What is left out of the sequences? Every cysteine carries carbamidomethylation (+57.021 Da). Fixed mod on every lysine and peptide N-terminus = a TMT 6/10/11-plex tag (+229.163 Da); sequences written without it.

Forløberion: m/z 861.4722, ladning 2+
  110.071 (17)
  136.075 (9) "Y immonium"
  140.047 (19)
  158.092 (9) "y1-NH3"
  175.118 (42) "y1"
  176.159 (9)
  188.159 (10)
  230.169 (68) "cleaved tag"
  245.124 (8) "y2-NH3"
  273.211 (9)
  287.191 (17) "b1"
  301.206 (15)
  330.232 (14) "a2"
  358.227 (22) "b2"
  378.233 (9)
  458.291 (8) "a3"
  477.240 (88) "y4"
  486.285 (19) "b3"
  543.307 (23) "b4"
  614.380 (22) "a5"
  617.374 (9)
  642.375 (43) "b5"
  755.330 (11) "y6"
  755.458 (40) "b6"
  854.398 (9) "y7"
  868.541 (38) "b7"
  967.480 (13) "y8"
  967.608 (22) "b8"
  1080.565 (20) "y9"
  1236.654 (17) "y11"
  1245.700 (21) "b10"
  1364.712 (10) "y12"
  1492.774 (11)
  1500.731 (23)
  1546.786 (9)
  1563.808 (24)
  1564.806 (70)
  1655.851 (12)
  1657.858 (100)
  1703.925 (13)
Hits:
* GAQGVILVYDTNSR - 99%
PTMs: only the fixed ones
Formula: C72[13C]4H125N20[15N]O24
Precursor error: -0.7 ppm
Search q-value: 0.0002
Species: Nematostella vectensis
Neutral mass: 1720.930 Da

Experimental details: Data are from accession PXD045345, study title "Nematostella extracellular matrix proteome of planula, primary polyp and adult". Organism(s): Nematostella vectensis. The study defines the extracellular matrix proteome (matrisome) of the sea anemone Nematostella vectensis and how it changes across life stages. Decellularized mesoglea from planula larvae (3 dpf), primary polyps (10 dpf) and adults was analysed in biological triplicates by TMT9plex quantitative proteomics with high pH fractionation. Experimental condition: material: decellularized mesoglea (extracellular matrix). The digesting enzyme was trypsin. Acquisition instrument: Q Exactive.